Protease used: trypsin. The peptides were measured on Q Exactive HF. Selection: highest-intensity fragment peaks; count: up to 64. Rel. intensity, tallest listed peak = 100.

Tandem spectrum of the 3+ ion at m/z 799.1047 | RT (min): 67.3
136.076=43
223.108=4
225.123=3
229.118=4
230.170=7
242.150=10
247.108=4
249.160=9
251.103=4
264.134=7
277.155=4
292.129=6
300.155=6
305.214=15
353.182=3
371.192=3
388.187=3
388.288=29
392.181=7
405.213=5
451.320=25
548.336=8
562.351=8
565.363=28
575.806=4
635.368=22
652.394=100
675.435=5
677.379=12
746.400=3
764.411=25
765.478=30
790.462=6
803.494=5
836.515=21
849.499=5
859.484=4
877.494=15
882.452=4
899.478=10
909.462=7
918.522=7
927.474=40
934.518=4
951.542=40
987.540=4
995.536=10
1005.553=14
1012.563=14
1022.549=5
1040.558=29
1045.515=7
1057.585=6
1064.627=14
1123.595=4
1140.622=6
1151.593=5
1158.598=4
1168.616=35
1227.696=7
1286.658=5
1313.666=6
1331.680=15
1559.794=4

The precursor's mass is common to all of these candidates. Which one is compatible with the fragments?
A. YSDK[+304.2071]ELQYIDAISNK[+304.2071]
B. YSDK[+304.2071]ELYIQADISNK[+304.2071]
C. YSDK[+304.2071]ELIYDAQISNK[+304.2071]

A, i.e. YSDK[+304.2071]ELQYIDAISNK[+304.2071].

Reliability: very strong, 99%
Assigned peaks: 136.076 -> Y immonium; 223.108 -> a2; 229.118 -> internal ID; 242.150 -> internal LQ; 249.160 -> internal YI-CO; 251.103 -> b2; 264.134 -> internal QY-CO; 277.155 -> internal YI; 292.129 -> internal QY; 300.155 -> internal IDA; 305.214 -> cleaved tag; 353.182 -> internal ELQ-H2O; 371.192 -> internal ELQ; 392.181 -> internal YID; 405.213 -> internal LQY; 451.320 -> y1; 548.336 -> y2-NH3; 562.351 -> internal K[+304.2071]E; 565.363 -> y2; 575.806 -> b7-H2O++; 635.368 -> y3-NH3; 652.394 -> y3; 675.435 -> internal K[+304.2071]EL; 677.379 -> internal DK[+304.2071]E; 764.411 -> internal SDK[+304.2071]E; 765.478 -> y4; 790.462 -> internal DK[+304.2071]EL; 803.494 -> internal K[+304.2071]ELQ; 836.515 -> y5; 899.478 -> a5; 909.462 -> b5-H2O; 927.474 -> b5; 934.518 -> y6-NH3; 951.542 -> y6; 1012.563 -> a6; 1022.549 -> b6-H2O; 1040.558 -> b6; 1064.627 -> y7; 1140.622 -> a7; 1151.593 -> b7-NH3; 1168.616 -> b7; 1227.696 -> y8; 1313.666 -> b8-H2O; 1331.680 -> b8; 1559.794 -> b10